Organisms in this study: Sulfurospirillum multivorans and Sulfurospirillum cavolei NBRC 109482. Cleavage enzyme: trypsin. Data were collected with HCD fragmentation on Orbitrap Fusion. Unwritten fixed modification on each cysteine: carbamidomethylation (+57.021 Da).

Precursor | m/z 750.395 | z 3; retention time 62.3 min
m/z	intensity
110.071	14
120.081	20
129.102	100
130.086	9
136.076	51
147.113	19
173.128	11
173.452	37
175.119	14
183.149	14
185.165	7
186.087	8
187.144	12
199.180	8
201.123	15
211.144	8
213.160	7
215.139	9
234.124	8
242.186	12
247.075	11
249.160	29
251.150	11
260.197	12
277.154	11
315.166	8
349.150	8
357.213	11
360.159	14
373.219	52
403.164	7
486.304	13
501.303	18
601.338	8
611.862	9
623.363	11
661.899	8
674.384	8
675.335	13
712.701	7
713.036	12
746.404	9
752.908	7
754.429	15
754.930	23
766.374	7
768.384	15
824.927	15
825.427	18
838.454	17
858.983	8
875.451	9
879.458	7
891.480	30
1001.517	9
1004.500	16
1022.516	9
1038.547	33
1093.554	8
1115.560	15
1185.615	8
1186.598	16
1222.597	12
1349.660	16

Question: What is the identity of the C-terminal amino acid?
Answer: R, that is, arginine.

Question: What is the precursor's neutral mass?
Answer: 2248.163 Da, i.e. (m/z − 1.00728) × 3.

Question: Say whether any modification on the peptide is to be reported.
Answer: No, nothing to report.

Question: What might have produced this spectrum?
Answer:
1. IKDMILSVYANYSQHIPTR (prob. 0.99)

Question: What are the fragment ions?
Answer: 373.22 y3, 136.08 imm. Y, 825.43 y14++ 13C, 838.45 y7, 1004.50 y17++, 1349.66 y11, 1186.60 y10, 1115.56 y9, 768.38 y13++, 824.93 y14++, 175.12 y1, 110.07 imm. H, 360.16 internal DMI, 675.34 y11++, 486.30 y4, 713.04 y18+++ 13C, 242.19 b2, 357.21 b3, 623.36 y5, 1001.52 y8, 601.34 b5, 349.15 internal YAN, 712.70 y18+++